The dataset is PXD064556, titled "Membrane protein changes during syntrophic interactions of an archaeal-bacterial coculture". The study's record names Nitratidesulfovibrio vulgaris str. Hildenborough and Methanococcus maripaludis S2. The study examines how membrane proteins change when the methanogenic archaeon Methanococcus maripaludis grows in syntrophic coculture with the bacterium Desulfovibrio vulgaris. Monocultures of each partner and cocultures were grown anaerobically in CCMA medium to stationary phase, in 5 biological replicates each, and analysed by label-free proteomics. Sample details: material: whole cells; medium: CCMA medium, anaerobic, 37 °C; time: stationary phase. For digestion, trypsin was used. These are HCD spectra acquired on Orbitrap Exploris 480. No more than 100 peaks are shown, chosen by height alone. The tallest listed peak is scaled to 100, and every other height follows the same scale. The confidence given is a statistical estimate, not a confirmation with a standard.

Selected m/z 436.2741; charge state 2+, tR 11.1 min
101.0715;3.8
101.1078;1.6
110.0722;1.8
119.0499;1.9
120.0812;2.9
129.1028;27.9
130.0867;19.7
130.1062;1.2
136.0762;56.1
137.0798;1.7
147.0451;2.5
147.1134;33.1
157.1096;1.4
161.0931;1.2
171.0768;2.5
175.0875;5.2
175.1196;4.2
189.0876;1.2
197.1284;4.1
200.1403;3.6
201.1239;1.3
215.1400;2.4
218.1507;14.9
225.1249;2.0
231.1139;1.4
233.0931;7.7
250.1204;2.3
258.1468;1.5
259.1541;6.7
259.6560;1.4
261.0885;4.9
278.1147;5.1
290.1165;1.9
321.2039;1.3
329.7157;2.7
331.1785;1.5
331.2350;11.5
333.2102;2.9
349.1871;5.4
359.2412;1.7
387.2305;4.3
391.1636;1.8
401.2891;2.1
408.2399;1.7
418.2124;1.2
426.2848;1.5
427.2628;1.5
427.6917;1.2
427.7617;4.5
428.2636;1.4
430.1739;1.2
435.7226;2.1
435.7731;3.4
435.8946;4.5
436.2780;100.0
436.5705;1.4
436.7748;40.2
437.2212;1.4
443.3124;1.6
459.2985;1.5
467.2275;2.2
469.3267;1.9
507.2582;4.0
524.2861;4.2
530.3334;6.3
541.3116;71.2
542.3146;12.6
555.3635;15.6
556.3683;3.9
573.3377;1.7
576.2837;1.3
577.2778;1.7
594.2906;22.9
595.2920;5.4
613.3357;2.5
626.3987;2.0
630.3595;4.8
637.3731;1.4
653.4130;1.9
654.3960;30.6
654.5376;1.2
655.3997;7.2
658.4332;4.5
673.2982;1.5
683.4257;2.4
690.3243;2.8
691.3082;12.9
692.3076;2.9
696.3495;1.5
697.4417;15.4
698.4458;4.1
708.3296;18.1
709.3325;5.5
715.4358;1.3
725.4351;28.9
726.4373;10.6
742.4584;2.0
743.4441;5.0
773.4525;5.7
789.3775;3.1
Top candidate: RLVGDIAK, probability 99%
Mods: none; Elemental formula: C38H70N12O11; Error: +5.7 ppm; Share of listed intensity explained: 40%; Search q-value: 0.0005; Protein: Chaperone protein DnaK (dnaK, Q72DW8); Organism: Nitratidesulfovibrio vulgaris; Specificity: one end was not made by the enzyme
Peak annotations:
101.1078,imm(K)
129.1028,y1-H2O
130.0867,y1-NH3
130.1062,y1-H2O isotope
147.1134,y1
200.1403,y2-H2O
201.1239,y2-NH3
218.1507,y2
331.2350,y3
426.2848,b4
427.7617,p-NH3 2+
428.2636,p-NH3 2+ isotope
524.2861,b5-NH3
541.3116,b5
542.3146,b5 isotope
626.3987,a6
637.3731,b6-NH3
654.3960,b6
655.3997,b6 isotope
697.4417,a7
698.4458,a7 isotope
715.4358,y7
725.4351,b7
726.4373,b7 isotope